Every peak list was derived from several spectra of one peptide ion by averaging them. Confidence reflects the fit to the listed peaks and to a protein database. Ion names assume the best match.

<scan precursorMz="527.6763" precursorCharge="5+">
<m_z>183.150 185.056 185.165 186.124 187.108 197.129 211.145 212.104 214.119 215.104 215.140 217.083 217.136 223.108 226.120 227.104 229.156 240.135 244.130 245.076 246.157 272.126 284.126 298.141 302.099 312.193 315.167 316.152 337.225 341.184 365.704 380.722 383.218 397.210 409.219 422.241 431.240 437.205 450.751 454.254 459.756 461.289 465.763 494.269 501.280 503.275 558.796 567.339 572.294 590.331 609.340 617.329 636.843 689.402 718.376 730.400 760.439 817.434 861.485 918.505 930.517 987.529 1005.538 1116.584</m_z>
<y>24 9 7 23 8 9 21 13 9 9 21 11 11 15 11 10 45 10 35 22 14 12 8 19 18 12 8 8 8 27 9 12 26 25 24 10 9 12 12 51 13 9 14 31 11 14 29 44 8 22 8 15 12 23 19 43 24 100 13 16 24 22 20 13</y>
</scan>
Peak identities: 246.157 [y2], 383.218 [y3], 454.254 [y4], 567.339 [y5], 730.400 [y6], 365.704 [y6++], 817.434 [y7], 409.219 [y7++], 930.517 [y8], 465.763 [y8++], 501.280 [y9++], 1116.584 [y10], 558.796 [y10++], 636.843 [y12++], 211.145 [b2], 461.289 [b4], 590.331 [b5], 689.402 [b6], 760.439 [b7], 380.722 [b7++], 861.485 [b8], 431.240 [b8++], 918.505 [b9], 459.756 [b9++], 1005.538 [b10], 503.275 [b10++], 617.329 [b12++], 422.241 [b8-H2O++], 450.751 [b9-H2O++], 987.529 [b10-H2O], 494.269 [b10-H2O++], 183.150 [a2], 187.108 [internal VD-CO], 215.104 [internal VD], 217.083 [internal DE-CO], 245.076 [internal DE], 272.126 [internal GVD], 298.141 [internal SLD-H2O], 302.099 [internal DEG], 316.152 [internal SLD]
Interpretation: PLLHEVATGSLDEGVDALSYLAHAR
Assignment confidence: 99%
Calculated monoisotopic mass: 2633.3449 Da
Bonds covered: 19 of 24
Organism: Escherichia coli
Stretches of unproven order: P1-L2, L3-H4, L11-D12, G14-V15, A24-R25

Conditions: Taxonomy: Escherichia coli. Precursor fragmentation: HCD.